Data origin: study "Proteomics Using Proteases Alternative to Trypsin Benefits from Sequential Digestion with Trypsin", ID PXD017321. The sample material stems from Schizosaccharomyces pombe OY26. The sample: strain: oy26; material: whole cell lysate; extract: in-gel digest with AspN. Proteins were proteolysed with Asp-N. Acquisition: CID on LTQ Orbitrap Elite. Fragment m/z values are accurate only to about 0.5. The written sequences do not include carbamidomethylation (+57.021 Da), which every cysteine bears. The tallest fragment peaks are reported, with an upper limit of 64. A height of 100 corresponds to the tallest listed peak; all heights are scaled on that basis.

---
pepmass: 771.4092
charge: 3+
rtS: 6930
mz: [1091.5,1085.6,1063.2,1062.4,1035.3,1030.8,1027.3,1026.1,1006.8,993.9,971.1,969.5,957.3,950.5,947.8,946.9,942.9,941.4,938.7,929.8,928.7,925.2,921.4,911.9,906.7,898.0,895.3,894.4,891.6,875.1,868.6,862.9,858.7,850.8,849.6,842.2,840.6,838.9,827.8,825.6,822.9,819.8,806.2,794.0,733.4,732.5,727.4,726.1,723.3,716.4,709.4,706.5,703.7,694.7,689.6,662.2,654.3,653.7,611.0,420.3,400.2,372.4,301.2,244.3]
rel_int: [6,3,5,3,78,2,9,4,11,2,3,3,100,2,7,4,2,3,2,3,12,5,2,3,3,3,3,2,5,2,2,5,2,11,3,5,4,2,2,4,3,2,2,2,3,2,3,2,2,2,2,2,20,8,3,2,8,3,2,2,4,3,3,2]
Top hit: DQGVGGVLISVAKGHLM[Oxidation]TLCAGL
Confidence: firm, 99%
Other contenders: nothing close
Modifications: oxidation on M17
Formula: C99H170N28O31S2
Theoretical neutral mass: 2311.2028 Da
Precursor mass error: +1.3 ppm
Taxon: Schizosaccharomyces pombe
Order not fixed by the main ion series: D1-Q2, G6-V7, I9-H15, L16-L19, A21-L23
Annotation:
* 301.2 = b3
* 400.2 = b4
* 420.3 = y4
* 794.0 = y15²⁺
* 850.8 = y16²⁺
* 894.4 = y8
* 928.7 = y18²⁺
* 957.3 = y19²⁺
* 1006.8 = y20²⁺
* 1027.3 = b20²⁺
* 1035.3 = y21²⁺